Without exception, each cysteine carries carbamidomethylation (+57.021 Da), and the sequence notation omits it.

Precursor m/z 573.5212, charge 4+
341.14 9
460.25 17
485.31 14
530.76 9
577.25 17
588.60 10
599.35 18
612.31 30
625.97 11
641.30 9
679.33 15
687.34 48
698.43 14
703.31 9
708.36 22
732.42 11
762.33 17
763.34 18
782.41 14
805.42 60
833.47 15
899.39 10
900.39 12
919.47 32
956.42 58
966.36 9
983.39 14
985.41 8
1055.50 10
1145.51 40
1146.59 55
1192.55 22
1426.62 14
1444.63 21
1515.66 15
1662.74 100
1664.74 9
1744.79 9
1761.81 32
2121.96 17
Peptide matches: {"GLDMLVFAHDHVGHGQSEGER": "99%"}
Modifications: none
Molecular formula: C97H147N31O32S
Error: +0.3 ppm
Bond coverage: 10 of 20
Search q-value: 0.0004
Neutral mass: 2290.056 Da
Residues whose order the peaks leave open: G1-L5, H9-D10, G15-Q16, S17-R21
Explained peaks:
577.25,y5
762.33,y7
899.39,y8
956.42,y9
1055.50,y10
1192.55,y11
1444.63,y13
1515.66,y14
1662.74,y15
1761.81,y16
1426.62,y13-H2O
1744.79,y16-NH3

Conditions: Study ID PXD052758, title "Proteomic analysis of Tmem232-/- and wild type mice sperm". The analysed material came from Mus musculus. The sample: material: sperm from caudal epididymis; time: 8 weeks old; multiplexed genotypes: Tmem232 knockout and wild type. Protein digestion was performed with trypsin. Measurements were performed with timsTOF Pro as the instrument. Where isotope peaks gave a fragment's charge, it was converted to its singly charged m/z.